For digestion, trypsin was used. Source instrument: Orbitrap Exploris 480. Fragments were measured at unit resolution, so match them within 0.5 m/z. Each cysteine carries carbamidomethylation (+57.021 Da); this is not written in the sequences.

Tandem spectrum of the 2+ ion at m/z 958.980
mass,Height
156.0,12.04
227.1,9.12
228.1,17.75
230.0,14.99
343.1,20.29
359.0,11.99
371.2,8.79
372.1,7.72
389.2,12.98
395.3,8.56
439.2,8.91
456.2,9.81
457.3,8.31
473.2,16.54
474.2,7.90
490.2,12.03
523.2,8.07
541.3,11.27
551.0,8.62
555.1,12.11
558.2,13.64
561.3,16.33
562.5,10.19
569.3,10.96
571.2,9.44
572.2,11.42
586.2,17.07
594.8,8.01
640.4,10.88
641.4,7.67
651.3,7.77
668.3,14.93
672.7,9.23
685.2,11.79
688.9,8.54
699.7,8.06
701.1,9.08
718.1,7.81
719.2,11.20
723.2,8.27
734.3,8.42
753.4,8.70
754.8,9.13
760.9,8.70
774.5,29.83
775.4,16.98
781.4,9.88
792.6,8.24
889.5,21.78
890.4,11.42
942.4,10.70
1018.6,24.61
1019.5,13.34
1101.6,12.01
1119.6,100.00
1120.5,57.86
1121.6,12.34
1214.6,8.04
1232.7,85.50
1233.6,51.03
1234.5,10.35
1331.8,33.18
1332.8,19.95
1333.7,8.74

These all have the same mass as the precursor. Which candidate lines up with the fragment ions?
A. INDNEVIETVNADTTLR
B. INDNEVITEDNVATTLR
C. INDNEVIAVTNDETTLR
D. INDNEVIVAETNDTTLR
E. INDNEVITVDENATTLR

B - INDNEVITEDNVATTLR. Number of matched b and y ions: 11 for A, 14 for B, 11 for C, 11 for D and 12 for E.

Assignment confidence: 0.99
Interpreted peaks: 1119.6: y10 | 1232.7: y11 | 1120.5: y10 iso1 | 1233.6: y11 iso1 | 1331.8: y12 | 774.5: y7 | 1018.6: y9 | 889.5: y8 | 343.1: b3 | 1332.8: y12 iso1 | 228.1: b2 | 586.2: b5 | 775.4: y7 iso1 | 561.3: y5 | 668.3: b6-NH3 | 558.2: a5 | 1019.5: y9 iso1 | 389.2: y3 | 490.2: y4 | 685.2: b6 | 890.4: y8 iso1 | 569.3: b5-NH3 | 781.4: b7-NH3 | 439.2: b4-H2O | 371.2: y3-H2O | 457.3: b4